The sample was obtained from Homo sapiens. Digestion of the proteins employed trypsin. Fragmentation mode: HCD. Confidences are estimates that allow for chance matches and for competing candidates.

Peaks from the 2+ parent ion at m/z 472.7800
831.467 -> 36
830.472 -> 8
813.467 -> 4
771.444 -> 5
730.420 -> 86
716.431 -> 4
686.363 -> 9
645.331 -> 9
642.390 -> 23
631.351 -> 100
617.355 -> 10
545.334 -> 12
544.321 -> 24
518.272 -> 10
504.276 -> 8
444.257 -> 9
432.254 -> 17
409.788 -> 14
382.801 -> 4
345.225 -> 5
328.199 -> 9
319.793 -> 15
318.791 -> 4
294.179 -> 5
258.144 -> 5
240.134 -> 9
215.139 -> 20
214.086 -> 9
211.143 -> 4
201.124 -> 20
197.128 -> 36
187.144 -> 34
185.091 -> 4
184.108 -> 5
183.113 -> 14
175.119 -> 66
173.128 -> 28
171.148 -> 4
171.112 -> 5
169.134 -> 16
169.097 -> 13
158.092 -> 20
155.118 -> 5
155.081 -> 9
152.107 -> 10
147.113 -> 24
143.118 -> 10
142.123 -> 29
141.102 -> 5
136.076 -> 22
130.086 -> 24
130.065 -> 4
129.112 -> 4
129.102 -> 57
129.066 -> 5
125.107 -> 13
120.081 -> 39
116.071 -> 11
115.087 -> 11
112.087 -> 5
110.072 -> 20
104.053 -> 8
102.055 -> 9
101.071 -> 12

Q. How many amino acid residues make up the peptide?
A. 9 residues.

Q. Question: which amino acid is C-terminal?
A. It is arginine (R).

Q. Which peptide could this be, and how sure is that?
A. LTVSAQGIR
Assignment confidence: 99%

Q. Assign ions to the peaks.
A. Imm-Q 101.07 | Imm-R-NH3 112.09 | Imm-R 129.11 | internal GI-CO 143.12 | y1-NH3 158.09 | internal GI 171.11 | internal TV-CO 173.13 | y1 175.12 | internal TV-H2O 183.11 | a2 187.14 | b2-H2O 197.13 | internal TV 201.12 | b2 215.14 | internal VSA-H2O 240.13 | internal VSA 258.14 | y3-NH3 328.20 | y3 345.23 | y5 544.32 | y6 631.35 | y7 730.42 | y8 831.47

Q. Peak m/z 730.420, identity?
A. The ion y7 gives the peak at m/z 730.420; it corresponds to the last 7 residues (VSAQGIR), charge 1+.

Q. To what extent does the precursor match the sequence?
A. Taking 472.7798 as the calculated m/z, the error equals +0.4 ppm.

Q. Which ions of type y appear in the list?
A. y1, y3, y5, y6, y7 and y8.